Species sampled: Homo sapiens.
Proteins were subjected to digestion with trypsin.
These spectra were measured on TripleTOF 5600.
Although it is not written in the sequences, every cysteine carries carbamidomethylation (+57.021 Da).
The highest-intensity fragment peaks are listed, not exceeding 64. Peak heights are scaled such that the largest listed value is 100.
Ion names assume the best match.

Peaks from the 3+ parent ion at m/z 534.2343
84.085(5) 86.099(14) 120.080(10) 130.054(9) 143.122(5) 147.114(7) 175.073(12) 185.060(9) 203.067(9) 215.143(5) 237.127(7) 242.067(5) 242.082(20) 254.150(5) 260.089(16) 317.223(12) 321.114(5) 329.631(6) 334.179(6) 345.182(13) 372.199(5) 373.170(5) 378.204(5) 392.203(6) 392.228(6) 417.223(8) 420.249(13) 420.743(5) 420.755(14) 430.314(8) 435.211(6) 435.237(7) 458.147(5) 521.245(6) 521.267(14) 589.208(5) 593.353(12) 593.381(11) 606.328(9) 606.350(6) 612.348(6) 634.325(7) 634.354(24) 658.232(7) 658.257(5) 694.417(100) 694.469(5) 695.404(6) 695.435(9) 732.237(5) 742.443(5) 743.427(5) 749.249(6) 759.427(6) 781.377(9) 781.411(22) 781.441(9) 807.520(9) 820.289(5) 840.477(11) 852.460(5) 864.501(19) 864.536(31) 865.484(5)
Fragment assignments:
147.114: y1 +K
521.267: y5
781.411: y7 +FL
852.460: y8 +A
589.208: b4
749.249: b5 +C
820.289: b6 +A
458.147: b3-NH3
732.237: b5-NH3
86.099: imm. L/I
120.080: imm. F
Peptide call: QWCNCAFLESSAK
Chance of being right: 90%
Chemical formula: C68H101N19O22S2
Calculated mass: 1599.6810 Da
Precursor mass error: +0.0 ppm
From protein: Ras-related protein Rap-1A (RAP1A, P62834)
Location: 137-149
Protein's organism: Homo sapiens
Order taken from the database: Q1-N4, F7-L8, E9-A12